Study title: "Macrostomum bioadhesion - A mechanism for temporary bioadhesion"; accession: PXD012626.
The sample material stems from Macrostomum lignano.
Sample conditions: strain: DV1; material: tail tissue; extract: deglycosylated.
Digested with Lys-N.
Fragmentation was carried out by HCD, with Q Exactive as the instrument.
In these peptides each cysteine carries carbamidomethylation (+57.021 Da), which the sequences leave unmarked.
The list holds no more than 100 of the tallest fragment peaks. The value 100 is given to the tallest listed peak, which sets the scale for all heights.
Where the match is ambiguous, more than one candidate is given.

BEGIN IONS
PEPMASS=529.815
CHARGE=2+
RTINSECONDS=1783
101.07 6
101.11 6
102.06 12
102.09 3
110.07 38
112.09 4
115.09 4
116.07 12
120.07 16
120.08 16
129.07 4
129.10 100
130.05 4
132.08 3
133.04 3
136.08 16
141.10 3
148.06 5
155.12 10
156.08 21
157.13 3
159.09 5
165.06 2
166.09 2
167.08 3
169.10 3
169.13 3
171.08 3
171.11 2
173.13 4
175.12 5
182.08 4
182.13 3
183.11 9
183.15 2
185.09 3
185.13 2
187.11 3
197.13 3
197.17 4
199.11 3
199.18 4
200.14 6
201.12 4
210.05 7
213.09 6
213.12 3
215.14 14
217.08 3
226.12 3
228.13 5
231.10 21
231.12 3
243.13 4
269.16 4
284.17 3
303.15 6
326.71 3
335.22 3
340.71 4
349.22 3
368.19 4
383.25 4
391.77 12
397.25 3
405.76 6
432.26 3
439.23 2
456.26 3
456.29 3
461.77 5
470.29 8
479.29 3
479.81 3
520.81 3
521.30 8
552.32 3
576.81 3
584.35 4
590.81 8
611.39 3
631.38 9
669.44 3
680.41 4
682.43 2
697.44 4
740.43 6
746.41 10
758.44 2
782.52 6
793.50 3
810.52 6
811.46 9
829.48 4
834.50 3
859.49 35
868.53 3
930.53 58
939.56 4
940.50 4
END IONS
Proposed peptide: KALDRLIET 99%
Chemical formula: C46H83N13O15; Theoretical neutral mass: 1057.6132 Da; Backbone bonds with an ion: 8 of 8; Measured neutral mass: 1057.615 Da
Peaks accounted for:
m/z 120.07: y1
m/z 631.38: y5
m/z 746.41: y6
m/z 859.49: y7
m/z 930.53: y8
m/z 200.14: b2
m/z 584.35: b5
m/z 697.44: b6
m/z 349.22: b6²⁺
m/z 810.52: b7
m/z 405.76: b7²⁺
m/z 939.56: b8
m/z 470.29: b8²⁺
m/z 102.06: y1-H2O
m/z 231.10: y2-H2O
m/z 182.13: b2-H2O
m/z 183.11: b2-NH3
m/z 284.17: b5-NH3²⁺
m/z 680.41: b6-NH3
m/z 340.71: b6-NH3²⁺
m/z 793.50: b7-NH3
m/z 397.25: b7-NH3²⁺
m/z 461.77: b8-NH3²⁺
m/z 101.11: a1
m/z 669.44: a6
m/z 782.52: a7
m/z 520.81: precursor-H2O²⁺
m/z 521.30: precursor-NH3²⁺
m/z 112.09: imm R-NH3